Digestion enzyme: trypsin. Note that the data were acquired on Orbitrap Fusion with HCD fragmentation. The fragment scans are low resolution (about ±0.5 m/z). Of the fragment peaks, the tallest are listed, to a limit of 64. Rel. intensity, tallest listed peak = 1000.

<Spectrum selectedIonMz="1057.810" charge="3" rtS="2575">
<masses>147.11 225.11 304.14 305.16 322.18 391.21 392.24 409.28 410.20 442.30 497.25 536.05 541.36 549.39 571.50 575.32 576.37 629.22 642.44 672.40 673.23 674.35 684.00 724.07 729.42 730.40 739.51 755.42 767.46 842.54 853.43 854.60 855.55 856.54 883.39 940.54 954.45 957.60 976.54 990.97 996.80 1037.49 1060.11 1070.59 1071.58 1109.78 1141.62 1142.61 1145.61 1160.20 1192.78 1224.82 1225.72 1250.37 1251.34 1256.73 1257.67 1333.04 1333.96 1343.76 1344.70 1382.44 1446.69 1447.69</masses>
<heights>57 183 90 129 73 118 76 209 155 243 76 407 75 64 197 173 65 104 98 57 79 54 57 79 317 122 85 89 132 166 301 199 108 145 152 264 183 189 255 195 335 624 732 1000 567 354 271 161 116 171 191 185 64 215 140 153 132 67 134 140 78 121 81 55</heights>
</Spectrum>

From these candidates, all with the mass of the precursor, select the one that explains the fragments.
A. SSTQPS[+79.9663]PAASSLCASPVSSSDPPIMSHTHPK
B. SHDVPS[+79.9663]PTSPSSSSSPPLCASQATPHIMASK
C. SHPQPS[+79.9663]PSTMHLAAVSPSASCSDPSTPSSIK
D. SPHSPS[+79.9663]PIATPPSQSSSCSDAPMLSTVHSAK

Candidate D, SPHSPS[+79.9663]PIATPPSQSSSCSDAPMLSTVHSAK.

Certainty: 0.90
Other possibilities: SPHS[+79.9663]PSPIATPPSQSSSCSDAPMLSTVHSAK (0.05)
Assignments (first sequence): 1070.59 y10+; 1037.49 b10-H2O+; 1071.58 y10+ M+1; 536.05 y10++; 1109.78 y22++; 996.80 y29+++; 729.42 y7+; 1141.62 y11+; 442.30 y4+; 1250.37 y25++; 409.28 b4+; 571.50 y11++; 1192.78 y24-H2O++; 957.60 b10-H3PO4+; 954.45 b9+; 575.32 b6-H3PO4+; 842.54 y8+; 1142.61 y11+ M+1; 1256.73 y12+ or b25-H2O++; 883.39 b8+; 856.54 b9-H3PO4+; 1343.76 y13+; 1333.96 y26++; 767.46 y15++ or b15-H2O++; 305.16 y3+; 730.40 y7+ M+1; 1382.44 y27++; 391.21 b4-H2O+; 642.44 y6+; 304.14 b3-H2O+; 1446.69 y14+; 673.23 b6+; 1344.70 y13+ M+1; 541.36 y5+; 322.18 b3+; 1333.04 y27-H3PO4++; 147.11 y1+; 684.00 b14-H3PO4++